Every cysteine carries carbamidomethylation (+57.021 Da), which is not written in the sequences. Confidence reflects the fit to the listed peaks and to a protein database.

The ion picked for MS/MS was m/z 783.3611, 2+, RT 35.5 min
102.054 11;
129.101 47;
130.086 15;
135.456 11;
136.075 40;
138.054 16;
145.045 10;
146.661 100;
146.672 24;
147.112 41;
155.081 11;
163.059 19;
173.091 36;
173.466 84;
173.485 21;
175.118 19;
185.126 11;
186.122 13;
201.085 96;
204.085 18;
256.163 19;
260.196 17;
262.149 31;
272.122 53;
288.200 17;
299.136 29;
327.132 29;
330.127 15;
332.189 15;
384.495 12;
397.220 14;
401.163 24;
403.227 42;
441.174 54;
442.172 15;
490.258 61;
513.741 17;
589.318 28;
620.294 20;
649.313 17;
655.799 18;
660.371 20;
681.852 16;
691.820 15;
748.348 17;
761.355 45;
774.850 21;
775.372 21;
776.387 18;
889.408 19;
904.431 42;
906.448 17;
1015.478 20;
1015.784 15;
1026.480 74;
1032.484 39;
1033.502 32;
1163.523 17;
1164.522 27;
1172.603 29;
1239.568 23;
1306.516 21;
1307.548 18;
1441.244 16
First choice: YYNVHQGDEEALK
Estimated probability: 90%
Intensity explained: 32%
Cleavages seen: 8 of 12
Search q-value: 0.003
Order taken from the database: G7-D8, E9-A11
Ions assigned: 1026.480 = y9; 441.174 = b3; 129.101 = y1-H2O; 761.355 = y7; 147.112 = y1; 136.075 = imm(Y); 299.136 = a2; 327.132 = b2; 589.318 = y5; 1239.568 = y11; 1306.516 = b11; 774.850 = parent-NH3++; 620.294 = y11++; 889.408 = y8; 513.741 = y9++; 260.196 = y2; 130.086 = y1-NH3; 330.127 = int(EEA); 102.054 = imm(E)
Probably co-isolated: AEAEMQEDAVSAGQK (2+, m/z 782.35): 201.085 = b2; 272.122 = b3; 332.189 = y3; 401.163 = b4; 403.227 = y4; 490.258 = y5; 904.431 = y9; 1032.484 = y10; 1163.523 = y11

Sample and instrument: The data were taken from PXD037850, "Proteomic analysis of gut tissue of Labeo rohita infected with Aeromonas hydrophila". The sample was obtained from Labeo rohita. The peptides come from proteins digested with trypsin. Instrument: Orbitrap Fusion; fragmentation: HCD.